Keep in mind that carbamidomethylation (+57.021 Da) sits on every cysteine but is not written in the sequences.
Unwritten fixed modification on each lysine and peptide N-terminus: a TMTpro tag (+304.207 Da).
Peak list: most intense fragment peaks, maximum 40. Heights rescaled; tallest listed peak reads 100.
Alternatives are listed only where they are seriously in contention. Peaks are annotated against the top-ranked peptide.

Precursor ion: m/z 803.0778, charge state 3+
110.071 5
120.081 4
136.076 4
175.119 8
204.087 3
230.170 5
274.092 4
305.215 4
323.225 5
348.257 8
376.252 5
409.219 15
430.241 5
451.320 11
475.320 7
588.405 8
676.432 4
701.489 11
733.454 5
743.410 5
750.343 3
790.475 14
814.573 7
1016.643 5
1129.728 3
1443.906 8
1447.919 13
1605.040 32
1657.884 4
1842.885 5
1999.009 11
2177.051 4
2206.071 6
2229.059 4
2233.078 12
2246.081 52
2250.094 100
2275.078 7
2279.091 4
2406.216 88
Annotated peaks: nothing assigned
Peptide candidates: unassigned
Precursor neutral mass: 2406.212 Da

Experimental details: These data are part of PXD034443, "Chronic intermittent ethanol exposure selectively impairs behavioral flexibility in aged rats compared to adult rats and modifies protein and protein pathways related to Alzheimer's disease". The sample is from Rattus norvegicus. Protease for the digest: trypsin. MS instrument: Q Exactive HF.